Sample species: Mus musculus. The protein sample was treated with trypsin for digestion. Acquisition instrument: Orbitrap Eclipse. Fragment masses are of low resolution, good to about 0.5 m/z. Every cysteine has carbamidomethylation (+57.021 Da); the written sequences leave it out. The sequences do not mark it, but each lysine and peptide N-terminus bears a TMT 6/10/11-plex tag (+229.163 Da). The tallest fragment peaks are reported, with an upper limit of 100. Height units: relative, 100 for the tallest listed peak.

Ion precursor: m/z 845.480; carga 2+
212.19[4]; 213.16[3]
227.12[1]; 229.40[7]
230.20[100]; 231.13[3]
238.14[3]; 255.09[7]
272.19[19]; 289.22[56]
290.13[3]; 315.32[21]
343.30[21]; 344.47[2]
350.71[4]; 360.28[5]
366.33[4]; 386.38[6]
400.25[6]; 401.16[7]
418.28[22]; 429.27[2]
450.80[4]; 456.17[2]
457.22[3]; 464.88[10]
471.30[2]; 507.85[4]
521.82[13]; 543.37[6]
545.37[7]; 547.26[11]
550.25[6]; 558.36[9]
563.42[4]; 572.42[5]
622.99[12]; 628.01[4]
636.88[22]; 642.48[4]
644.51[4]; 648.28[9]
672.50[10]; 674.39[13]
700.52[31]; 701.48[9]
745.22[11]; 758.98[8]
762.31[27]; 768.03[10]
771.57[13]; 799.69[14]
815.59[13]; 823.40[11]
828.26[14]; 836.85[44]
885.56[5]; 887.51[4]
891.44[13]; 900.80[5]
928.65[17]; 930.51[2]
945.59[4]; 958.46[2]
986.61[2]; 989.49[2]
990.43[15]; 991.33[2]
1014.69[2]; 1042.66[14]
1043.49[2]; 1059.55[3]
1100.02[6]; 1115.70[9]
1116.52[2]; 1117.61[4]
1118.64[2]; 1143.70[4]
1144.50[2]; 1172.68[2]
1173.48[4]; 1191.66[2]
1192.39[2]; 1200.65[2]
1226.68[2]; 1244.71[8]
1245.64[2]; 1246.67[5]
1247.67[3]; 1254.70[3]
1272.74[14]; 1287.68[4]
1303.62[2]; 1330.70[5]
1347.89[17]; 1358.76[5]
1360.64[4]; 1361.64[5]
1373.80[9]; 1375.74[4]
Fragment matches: 289.22 y2 +NR, 418.28 y3 +E, 547.26 y4 +E, 648.28 y5 +T, 762.31 y6 +N, 891.44 y7 +E, 990.43 y8 +V, 1347.89 y9 +K, 674.39 y9++, 343.30 b1 +I, 700.52 b2 +K, 799.69 b3 +V, 928.65 b4 +E, 1042.66 b5 +N, 1143.70 b6 +T, 1272.74 b7 +E, 636.88 b7++, 272.19 y2-NH3, 400.25 y3-H2O, 401.16 y3-NH3, 1330.70 y9-NH3, 1254.70 b7-H2O, 315.32 a1, 672.50 a2, 771.57 a3, 1014.69 a5, 1115.70 a6, 1373.80 a8, 836.85 precursor-H2O++, 701.48 b2 13C, 991.33 y8 13C, 1043.49 b5 13C
Top hit: IKVENTEENR (confidence 0.99)
PTMs: only the fixed ones | Intensity explained: 53% | Backbone bonds with an ion: 8 of 9 | Species: Mus musculus | Residues the ladder does not order: N9-R10